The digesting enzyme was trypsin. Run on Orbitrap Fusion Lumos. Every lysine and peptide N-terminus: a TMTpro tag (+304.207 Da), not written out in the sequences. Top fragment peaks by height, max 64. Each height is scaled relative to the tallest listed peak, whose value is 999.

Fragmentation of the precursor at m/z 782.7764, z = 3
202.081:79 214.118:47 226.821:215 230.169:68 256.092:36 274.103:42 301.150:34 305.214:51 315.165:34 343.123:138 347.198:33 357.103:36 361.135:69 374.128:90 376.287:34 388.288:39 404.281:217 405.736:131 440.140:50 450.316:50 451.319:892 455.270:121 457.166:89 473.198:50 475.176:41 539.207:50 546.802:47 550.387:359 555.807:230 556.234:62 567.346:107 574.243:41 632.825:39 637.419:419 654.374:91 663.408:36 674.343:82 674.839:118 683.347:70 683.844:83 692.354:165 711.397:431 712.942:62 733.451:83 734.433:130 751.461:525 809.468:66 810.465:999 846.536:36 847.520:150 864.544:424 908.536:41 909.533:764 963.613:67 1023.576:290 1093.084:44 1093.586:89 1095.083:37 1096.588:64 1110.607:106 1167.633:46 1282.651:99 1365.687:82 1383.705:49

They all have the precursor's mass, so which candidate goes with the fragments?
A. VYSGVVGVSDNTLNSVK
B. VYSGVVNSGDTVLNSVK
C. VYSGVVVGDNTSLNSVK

B
Ion matches (b and y): 11 for A, 17 for B and 11 for C.

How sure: 99%
Annotated peaks: {"y(1)": 451.319, "y(2)": 550.387, "y(3)": 637.419, "y(4)": 751.461, "y(5)": 864.544, "y(6)": 963.613, "b(1)": 404.281, "b(2)": 567.346, "b(3)": 654.374, "b(4)": 711.397, "b(5)": 810.465, "b(6)": 909.533, "b(7)": 1023.576, "b(8)": 1110.607, "b(9)": 1167.633, "b(10)": 1282.651, "b(11)": 1383.705, "y(4)-18": 733.451, "y(4)-17": 734.433, "y(5)-18": 846.536, "y(5)-17": 847.520, "b(8)-17": 1093.586, "b(11)-18": 1365.687, "a(1)": 376.287, "internal NS": 202.081, "internal VN": 214.118, "internal GDT-18": 256.092, "internal GDT": 274.103, "internal VNS": 301.150, "internal LNS": 315.165, "internal SGDT": 361.135, "internal NSGD": 374.128, "intact tag": 305.214}